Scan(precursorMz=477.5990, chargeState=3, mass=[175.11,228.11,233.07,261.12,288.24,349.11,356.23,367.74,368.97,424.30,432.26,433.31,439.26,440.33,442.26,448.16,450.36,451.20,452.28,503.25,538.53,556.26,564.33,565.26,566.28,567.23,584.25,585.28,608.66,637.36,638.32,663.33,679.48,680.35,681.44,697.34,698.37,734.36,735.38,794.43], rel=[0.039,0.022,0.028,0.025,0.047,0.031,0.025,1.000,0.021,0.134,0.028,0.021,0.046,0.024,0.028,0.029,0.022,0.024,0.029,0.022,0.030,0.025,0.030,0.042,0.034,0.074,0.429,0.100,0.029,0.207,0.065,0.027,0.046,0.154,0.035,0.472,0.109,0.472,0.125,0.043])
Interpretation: LNQVELPYWLR [0.98]
PTMs: none; Formula: C68H103N17O17; Calculated monoisotopic mass: 1429.7718 Da; Matched intensity: 85%; Bond coverage: 7 of 10; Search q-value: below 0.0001; Neutral mass: 1429.775 Da
Assigned peaks:
y1	175.11
b2	228.11
y2	288.24
b3	356.23
y5^2	367.74
y6^2	424.30
y8^2	538.53
b5-NH3	567.23
b5	584.25
b5 13C	585.28
y4	637.36
y4 13C	638.32
b6-NH3	680.35
b6-NH3 13C	681.44
b6	697.34
b6 13C	698.37
y5	734.36
y5 13C	735.38
b7	794.43

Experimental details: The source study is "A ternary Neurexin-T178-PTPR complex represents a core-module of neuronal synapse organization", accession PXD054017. Species in the dataset: Mus musculus and Rattus norvegicus. Recorded for this sample: material: brain membrane fraction; treatment: affinity purification with anti-NRX1A; method: Orbitrap Elite, CID top10. The protease here was trypsin. MS2 resolution: low (0.5 m/z tolerance).